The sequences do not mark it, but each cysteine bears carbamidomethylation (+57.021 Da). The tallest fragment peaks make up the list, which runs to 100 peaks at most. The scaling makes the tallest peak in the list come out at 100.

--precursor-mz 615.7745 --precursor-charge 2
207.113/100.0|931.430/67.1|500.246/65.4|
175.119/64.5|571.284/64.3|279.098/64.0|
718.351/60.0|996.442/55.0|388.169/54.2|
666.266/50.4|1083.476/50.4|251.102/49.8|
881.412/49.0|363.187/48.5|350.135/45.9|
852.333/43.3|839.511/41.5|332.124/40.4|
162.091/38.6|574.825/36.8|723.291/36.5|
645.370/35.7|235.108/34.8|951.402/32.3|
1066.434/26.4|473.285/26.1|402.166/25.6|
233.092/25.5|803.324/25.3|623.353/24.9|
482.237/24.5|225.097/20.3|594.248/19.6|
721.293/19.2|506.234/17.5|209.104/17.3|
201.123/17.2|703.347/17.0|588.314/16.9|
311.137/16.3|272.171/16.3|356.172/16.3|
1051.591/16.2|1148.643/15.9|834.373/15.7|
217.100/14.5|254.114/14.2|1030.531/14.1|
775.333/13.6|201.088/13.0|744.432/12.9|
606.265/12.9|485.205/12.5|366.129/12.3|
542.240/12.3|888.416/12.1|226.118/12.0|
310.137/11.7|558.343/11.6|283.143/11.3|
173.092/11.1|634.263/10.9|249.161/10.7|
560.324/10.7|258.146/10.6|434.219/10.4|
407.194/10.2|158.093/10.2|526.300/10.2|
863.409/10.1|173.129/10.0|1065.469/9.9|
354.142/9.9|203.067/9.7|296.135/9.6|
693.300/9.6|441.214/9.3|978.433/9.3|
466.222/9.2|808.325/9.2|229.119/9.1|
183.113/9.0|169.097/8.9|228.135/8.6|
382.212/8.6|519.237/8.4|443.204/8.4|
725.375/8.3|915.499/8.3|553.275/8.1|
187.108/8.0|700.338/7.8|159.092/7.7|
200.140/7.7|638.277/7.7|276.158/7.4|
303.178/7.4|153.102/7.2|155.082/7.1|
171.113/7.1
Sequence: FSDYFAHSEK
Posterior probability: 99%
Calculated mass: 1229.5353 Da
Cleavages seen: 8 of 9
Taxon: Ruegeria pomeroyi
Neutral mass: 1229.534 Da
Order not fixed by the main ion series: E9-K10
Marked peaks:
276.16,y2 +EK
363.19,y3 +S
500.25,y4 +H
571.28,y5 +A
718.35,y6 +F
881.41,y7 +Y
441.21,y7(2+)
996.44,y8 +D
1083.48,y9 +S
542.24,y9(2+)
235.11,b2 +FS
350.14,b3 +D
258.15,y2-H2O
482.24,y4-H2O
553.28,y5-H2O
700.34,y6-H2O
863.41,y7-H2O
978.43,y8-H2O
1065.47,y9-H2O
217.10,b2-H2O
332.12,b3-H2O
1066.43,b9-H2O
207.11,a2
296.14,internal AHS
354.14,internal HSE
356.17,internal FAH
366.13,internal SDY
443.20,internal FAHS
519.24,internal YFAH
Looks chimeric with: YDVEECMQR, charge 2, m/z 615.25; its peaks: y1 175.12, b2 279.10, y2 303.18, y3 434.22, y4 594.25, y5 723.29, y6 852.33, y7 951.40

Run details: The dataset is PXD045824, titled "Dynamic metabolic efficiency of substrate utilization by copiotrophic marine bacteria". Organisms in this study: Alteromonas macleodii and Ruegeria pomeroyi DSS-3. Sample conditions: strain: DSS-3; material: cells; medium: glucose + acetate. Peptides were generated by digestion with trypsin. Which instrument? Orbitrap Fusion.